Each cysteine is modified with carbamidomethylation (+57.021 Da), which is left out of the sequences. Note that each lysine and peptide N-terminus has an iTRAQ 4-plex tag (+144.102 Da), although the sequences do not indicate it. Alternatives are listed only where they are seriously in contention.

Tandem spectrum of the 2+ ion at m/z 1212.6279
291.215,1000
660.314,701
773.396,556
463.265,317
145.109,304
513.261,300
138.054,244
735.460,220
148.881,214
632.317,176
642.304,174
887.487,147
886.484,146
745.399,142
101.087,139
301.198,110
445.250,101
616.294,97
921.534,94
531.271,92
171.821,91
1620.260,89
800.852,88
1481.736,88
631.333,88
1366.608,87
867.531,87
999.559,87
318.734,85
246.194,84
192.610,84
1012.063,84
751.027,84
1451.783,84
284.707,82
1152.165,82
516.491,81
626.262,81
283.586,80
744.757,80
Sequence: MGPTELLIEMEDWKGDK (firm)
Modifications: only the fixed ones
Elemental formula: C99[13C]9H174N23[15N]3O32S2
Explained intensity: 67%
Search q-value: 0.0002
Source protein: Fibrinogen beta chain (FGB, P02675)
Position in protein: 335-351
Protein's organism: Homo sapiens
Observed mass: 2423.241 Da
Labelled peaks:
291.215,1000 y1
660.314,701 b5
773.396,556 b6
463.265,317 y3
145.109,304 whole tag
513.261,300 b4-H2O
138.054,244 none
735.460,220 y4
148.881,214 none
632.317,176 a5
642.304,174 b5-H2O
887.487,147 b7 iso1
886.484,146 b7
745.399,142 a6
101.087,139 none
301.198,110 none
445.250,101 y3-H2O
616.294,97 none
921.534,94 y5
531.271,92 b4
171.821,91 none
1620.260,89 none
800.852,88 none
1481.736,88 none
631.333,88 int(DWKG)
1366.608,87 none
867.531,87 none
999.559,87 b8
318.734,85 none
246.194,84 none
192.610,84 none
1012.063,84 none
751.027,84 none
1451.783,84 none
284.707,82 none
1152.165,82 none
516.491,81 none
626.262,81 none
283.586,80 none
744.757,80 none

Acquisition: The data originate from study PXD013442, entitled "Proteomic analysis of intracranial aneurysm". Sampled organism(s): Homo sapiens. Pooled tissue disrupted in liquid nitrogen, lysed in 0.5% SDS/100 mM TEAB, BCA assay; serum pooled and depleted with MARS-14 column; iTRAQ labelling; LC-MS/MS on LTQ Orbitrap. Conditions of this sample: material: brain vessel tissue; groups in itraq mix: control and three intracranial aneurysm subgroups (pooled). Protease used: trypsin. Which instrument and fragmentation? LTQ Orbitrap and HCD.